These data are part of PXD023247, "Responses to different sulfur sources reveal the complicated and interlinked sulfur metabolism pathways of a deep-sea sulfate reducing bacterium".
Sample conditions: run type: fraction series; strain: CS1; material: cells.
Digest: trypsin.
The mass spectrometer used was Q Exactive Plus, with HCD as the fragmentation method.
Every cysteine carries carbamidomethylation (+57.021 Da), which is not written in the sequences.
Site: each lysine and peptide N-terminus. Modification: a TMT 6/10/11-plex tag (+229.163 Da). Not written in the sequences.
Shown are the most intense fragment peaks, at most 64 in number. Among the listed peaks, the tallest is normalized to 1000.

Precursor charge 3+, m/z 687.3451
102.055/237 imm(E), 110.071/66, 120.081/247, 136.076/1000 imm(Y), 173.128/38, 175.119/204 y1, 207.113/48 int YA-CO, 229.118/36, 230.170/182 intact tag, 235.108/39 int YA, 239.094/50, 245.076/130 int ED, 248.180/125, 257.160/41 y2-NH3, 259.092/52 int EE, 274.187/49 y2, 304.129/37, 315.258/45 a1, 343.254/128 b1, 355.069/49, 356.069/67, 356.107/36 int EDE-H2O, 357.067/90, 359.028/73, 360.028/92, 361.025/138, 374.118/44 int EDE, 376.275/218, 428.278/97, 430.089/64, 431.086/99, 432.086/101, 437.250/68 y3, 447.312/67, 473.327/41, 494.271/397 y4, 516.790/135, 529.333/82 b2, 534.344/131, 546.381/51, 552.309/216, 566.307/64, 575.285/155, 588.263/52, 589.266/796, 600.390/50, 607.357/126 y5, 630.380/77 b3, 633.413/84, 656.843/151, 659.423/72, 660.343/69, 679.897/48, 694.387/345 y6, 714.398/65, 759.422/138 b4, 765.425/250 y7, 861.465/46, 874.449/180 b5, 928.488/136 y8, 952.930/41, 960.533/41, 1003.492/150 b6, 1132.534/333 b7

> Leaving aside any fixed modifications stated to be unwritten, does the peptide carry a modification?
No, there is none to report.

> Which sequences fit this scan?
IWTEDEEYASIGYVR
Reliability: 99%

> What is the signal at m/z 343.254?
m/z 343.254 is labelled b1, which refers to the first residue (I), charge 1+.

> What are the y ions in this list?
y1, y2, y3, y4, y5, y6, y7 and y8.

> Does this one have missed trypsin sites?
None.